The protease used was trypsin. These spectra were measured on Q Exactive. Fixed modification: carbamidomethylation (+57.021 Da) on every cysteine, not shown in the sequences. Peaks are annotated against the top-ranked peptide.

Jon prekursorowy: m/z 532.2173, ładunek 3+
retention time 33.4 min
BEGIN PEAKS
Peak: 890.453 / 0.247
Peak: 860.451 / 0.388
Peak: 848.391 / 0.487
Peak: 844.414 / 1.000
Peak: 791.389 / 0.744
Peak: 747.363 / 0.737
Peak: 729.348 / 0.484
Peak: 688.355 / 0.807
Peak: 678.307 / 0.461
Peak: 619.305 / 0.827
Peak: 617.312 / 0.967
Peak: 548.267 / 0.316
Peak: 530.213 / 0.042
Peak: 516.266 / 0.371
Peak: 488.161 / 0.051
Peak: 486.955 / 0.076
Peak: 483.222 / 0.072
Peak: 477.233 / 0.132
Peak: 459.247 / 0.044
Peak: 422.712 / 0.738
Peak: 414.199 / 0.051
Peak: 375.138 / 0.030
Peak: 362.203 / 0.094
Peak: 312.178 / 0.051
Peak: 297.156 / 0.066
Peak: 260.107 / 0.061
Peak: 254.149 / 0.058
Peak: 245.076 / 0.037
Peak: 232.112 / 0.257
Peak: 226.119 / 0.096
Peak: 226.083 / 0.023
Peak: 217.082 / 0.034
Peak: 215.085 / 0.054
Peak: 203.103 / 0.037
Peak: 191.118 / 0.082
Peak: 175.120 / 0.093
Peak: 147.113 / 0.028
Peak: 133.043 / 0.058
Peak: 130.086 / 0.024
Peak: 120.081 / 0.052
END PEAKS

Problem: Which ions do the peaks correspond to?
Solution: y1 +R = 175.12, y2 +H = 312.18, y3 +F = 459.25, y4 +G = 516.27, y5 +T = 617.31, y6 +A = 688.36, y7 +C = 848.39, b2 +CV = 260.11, b3 +D = 375.14, a1 = 133.04, a2 = 232.11, int DENE = 488.16, immonium F = 120.08

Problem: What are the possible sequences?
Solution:
1) CVDENECATGFHR	99%

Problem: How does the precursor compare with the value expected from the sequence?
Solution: The error is 0.0 ppm, given a calculated m/z of 532.2173.

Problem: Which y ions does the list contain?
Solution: y1, y2, y3, y4, y5, y6 and y7.

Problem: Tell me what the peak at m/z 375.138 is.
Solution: m/z 375.138 is identified as b3, representing the first 3 residues (CVD), charge 1+.